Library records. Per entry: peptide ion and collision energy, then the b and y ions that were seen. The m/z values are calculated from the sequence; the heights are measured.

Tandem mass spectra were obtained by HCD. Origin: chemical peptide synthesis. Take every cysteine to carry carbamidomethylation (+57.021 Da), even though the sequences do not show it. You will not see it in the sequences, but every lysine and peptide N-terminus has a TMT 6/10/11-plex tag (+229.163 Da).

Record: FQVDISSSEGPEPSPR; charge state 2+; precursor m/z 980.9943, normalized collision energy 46
175.1190 41 y1 | 272.1717 36 y2 | 359.2037 8 y3 | 377.2386 89 b1 | 456.2565 86 y4 | 505.2972 75 b2 | 604.3656 16 b3 | 682.3519 5 y6 |
719.3926 100 b4 | 739.3734 30 y7 | 832.4766 12 b5 | 868.4159 3 y8 | 919.5087 8 b6 | 955.4479 4 y9 | 1006.5406 1 b7 | 1129.5120 4 y11 |
1222.6154 3 b9 | 1242.5961 8 y12 | 1279.6367 3 b10 | 1357.6230 3 y13

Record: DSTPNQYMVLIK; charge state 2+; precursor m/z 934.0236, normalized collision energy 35
345.1971 37 b1 | 376.2757 100 y1 | 432.2292 39 b2 | 489.3598 49 y2 | 533.2769 84 b3 | 602.4438 58 y3 | 667.8888 4 y9++ | 701.5123 29 y4 |
744.3726 16 b5 | 832.5527 31 y5 | 872.4312 39 b6 | 995.6161 20 y6 | 1035.4945 39 b7 | 1166.5349 38 b8 | 1265.6034 36 b9 | 1334.7704 48 y9 |
1378.6874 32 b10 | 1435.8180 4 y10 | 1491.7715 14 b11 | 1522.8501 5 y11

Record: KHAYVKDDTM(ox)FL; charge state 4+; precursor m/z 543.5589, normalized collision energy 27
132.1019 7 y1 | 279.1703 16 y2 | 398.2657 1 b3++ | 472.3094 3 b6+++ | 479.7974 1 b4++ | 510.6518 5 b7+++ | 548.9941 14 b8+++ | 582.6766 27 b9+++ |
631.6884 100 b10+++ | 680.7112 32 b11+++

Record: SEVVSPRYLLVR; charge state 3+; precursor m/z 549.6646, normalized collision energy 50
175.1190 58 y1 | 274.1874 6 y2 | 317.2022 18 b1 | 387.2714 7 y3 | 446.2448 100 b2 | 458.7900 2 y7++ | 492.7874 19 b7++ | 500.3555 8 y4 |
502.3060 4 y8++ | 545.3132 51 b3 | 574.3191 3 b8++ | 630.8611 2 b9++ | 644.3817 19 b4 | 663.4188 12 y5 | 731.4137 12 b5 | 828.4664 1 b6

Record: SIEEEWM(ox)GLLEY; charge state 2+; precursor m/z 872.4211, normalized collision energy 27
182.0812 6 y1 | 311.1237 10 y2 | 424.2078 12 y3 | 430.2863 4 b2 | 559.3289 12 b3 | 688.3715 13 b4 | 741.3488 4 y6 | 817.4141 65 b5 |
1003.4934 78 b6 | 1150.5288 51 b7 | 1207.5503 100 b8 | 1320.6343 93 b9 | 1433.7184 41 b10

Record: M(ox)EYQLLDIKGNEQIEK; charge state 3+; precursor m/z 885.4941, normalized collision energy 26
376.2757 20 y1 | 702.4166 10 y8++ | 758.9586 100 y9++ | 804.9572 20 b9++ | 816.4720 10 y10++ | 955.0107 10 b12++ | 1046.5680 10 y7 | 1075.1171 20 y14++ |
1075.5820 20 b14++ | 1138.5652 20 b7 | 1140.1033 20 b15++

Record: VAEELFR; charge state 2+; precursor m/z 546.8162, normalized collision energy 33
175.1190 100 y1 | 322.1874 6 y2 | 329.2386 35 b1 | 400.2757 13 b2 | 435.2714 36 y3 | 529.3184 35 b3 | 564.3140 25 y4 | 658.3609 71 b4 |
693.3566 4 y5 | 764.3937 28 y6 | 771.4450 53 b5 | 918.5134 17 b6

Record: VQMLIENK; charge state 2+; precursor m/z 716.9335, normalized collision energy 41
329.2386 67 b1 | 376.2757 38 y1 | 457.2972 100 b2 | 490.3187 40 y2 | 588.3377 86 b3 | 619.3613 38 y3 | 701.4218 70 b4 | 732.4453 23 y4 |
814.5058 22 b5 | 845.5294 15 y5 | 943.5484 14 b6 | 976.5699 9 y6 | 1104.6284 10 y7

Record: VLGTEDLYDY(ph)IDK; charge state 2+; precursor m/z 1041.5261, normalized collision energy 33
329.2386 43 b1 | 376.2757 100 y1 | 442.3227 30 b2 | 491.3027 17 y2 | 499.3441 15 b3 | 600.3918 6 b4 | 604.3867 6 y3 | 729.4344 17 b5 |
844.4614 45 b6 | 847.4164 28 y4 | 957.5454 17 b7 | 962.4434 22 y5 | 1120.6088 11 b8 | 1125.5067 17 y6 | 1235.6357 24 b9 | 1238.5907 23 y7 |
1353.6177 10 y8 | 1640.7294 10 y11 | 1706.7764 14 b12 | 1753.8135 9 y12

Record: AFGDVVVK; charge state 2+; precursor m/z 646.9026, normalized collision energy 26
301.2073 35 b1 | 376.2757 44 y1 | 448.2757 22 b2 | 475.3441 42 y2 | 505.2972 6 b3 | 574.4125 23 y3 | 620.3242 100 b4 | 673.4810 97 y4 |
719.3926 25 b5 | 788.5079 7 y5 | 818.4610 21 b6 | 845.5294 25 y6 | 917.5294 37 b7 | 992.5978 33 y7

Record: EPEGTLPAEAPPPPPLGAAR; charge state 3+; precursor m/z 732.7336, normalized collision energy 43
175.1190 20 y1 | 292.6794 21 y6++ | 317.1932 4 y3 | 341.2057 71 y7++ | 359.2128 83 b1 | 374.2146 11 y4 | 389.7321 47 y8++ | 438.2585 25 y9++ |
456.2656 6 b2 | 486.7849 5 y10++ | 487.2987 9 y5 | 584.3515 50 y6 | 585.3082 18 b3 | 642.3297 23 b4 | 681.4042 56 y7 | 743.3773 100 b5 |
778.4570 95 y8 | 856.4614 87 b6 | 875.5098 67 y9 | 972.5625 81 y10 | 1024.5513 9 b8 | 1043.5996 13 y11 | 1153.5939 9 b9

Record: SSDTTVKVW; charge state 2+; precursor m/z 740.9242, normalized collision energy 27
317.2022 7 b1 | 404.2343 4 b2 | 519.2612 46 b3 | 589.3451 54 b7++ | 620.3089 6 b4 | 638.8793 100 b8++ | 661.4235 11 y3 | 721.3566 8 b5 |
760.4919 6 y4 | 820.4250 14 b6 | 861.5396 5 y5 | 962.5872 42 y6 | 1077.6141 5 y7 | 1164.6462 9 y8 | 1177.6829 1 b7

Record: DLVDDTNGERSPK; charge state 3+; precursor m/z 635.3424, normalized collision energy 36
237.1679 6 y2++ | 280.6839 1 y3++ | 345.1971 24 b1 | 358.7345 15 y4++ | 376.2757 13 y1 | 423.2558 1 y5++ | 451.7665 4 y6++ | 458.2812 15 b2 |
473.3285 36 y2 | 508.7880 3 y7++ | 557.3496 16 b3 | 559.3118 100 y8++ | 560.3605 19 y3 | 616.8253 46 y9++ | 672.3766 36 b4 | 672.8333 11 b10++ |
674.3387 9 y10++ | 716.3493 5 b11++ | 723.8729 11 y11++ | 764.8757 1 b12++ | 780.4150 25 y12++ | 787.4035 57 b5 | 888.4512 9 b6 | 1002.4941 5 b7 |
1059.5156 4 b8 | 1188.5582 6 b9 | 1347.6702 2 y10